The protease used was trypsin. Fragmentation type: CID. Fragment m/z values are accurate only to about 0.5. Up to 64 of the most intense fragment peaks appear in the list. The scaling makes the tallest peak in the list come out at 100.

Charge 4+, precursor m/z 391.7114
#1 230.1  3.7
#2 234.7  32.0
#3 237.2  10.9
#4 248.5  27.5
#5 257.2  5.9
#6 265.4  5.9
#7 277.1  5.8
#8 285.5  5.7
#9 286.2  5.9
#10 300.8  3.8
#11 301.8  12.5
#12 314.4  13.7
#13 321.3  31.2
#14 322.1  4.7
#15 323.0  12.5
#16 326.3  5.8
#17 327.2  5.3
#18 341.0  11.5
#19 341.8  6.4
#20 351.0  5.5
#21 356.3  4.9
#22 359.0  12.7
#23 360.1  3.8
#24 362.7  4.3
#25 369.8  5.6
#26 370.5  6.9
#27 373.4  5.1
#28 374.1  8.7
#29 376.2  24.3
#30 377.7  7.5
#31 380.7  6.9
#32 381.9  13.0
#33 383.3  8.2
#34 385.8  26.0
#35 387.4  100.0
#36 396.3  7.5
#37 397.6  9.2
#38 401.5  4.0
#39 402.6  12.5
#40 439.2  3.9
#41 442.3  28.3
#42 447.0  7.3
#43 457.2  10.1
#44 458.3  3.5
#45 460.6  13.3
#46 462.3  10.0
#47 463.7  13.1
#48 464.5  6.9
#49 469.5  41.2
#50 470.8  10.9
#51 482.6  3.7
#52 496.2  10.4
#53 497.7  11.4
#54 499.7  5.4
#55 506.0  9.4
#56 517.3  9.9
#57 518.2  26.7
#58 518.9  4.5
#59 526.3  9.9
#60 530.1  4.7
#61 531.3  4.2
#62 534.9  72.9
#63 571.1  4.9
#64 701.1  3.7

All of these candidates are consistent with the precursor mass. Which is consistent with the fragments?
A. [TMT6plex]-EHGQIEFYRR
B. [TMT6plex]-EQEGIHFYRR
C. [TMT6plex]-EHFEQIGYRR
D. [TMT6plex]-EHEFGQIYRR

The answer is [TMT6plex]-EHGQIEFYRR, option A. Count of matched b and y ions: 15 for A, 6 for B, 8 for C and 7 for D.

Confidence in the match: confident
Fragment matches:
321.3	y4(2+)
385.8	y5(2+)
442.3	y6(2+)
534.9	y8(2+)
359.0	b1
496.2	b2
397.6	b5(2+)
462.3	b6(2+)
387.4	parent-H2O(4+)
360.1	b1 13C